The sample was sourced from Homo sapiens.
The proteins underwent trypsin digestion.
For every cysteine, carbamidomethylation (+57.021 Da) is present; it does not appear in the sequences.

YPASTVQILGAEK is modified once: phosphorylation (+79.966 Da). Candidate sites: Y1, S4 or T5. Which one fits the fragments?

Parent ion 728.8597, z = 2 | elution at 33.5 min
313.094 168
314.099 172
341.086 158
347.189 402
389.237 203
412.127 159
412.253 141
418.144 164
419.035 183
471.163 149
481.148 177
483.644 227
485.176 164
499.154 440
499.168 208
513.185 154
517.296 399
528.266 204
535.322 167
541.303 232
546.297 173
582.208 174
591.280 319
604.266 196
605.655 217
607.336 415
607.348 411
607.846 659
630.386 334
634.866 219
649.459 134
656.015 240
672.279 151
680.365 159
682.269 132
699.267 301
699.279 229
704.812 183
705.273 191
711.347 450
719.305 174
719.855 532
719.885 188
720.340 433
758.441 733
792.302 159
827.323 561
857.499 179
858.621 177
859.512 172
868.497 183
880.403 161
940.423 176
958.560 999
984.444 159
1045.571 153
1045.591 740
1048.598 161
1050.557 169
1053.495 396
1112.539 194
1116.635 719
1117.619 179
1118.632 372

Supporting ion data: y12(2+) at 607.348, y10 at 1045.591 and y11 at 1116.635. Fit: Y1, not S4. A modification at Y1 accounts for y9 at 958.560, y10 at 1045.591 and y11 at 1116.635, whereas one at T5 does not. The answer is Y1, corresponding to Y(+79.97)PASTVQILGAEK.

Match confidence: firm
Fragment assignments: [(313.094, "a2"), (341.086, "b2"), (347.189, "y3"), (412.127, "b3"), (412.253, "int. QILG"), (471.163, "a4"), (481.148, "b4-18"), (499.154, "b4"), (517.296, "y5"), (607.348, "y12(2+)"), (630.386, "y6"), (699.279, "b6"), (719.855, "precursor-18(2+)"), (720.340, "precursor-17(2+)"), (758.441, "y7"), (827.323, "b7"), (857.499, "y8"), (940.423, "b8"), (958.560, "y9"), (1045.591, "y10"), (1053.495, "b9"), (1116.635, "y11")]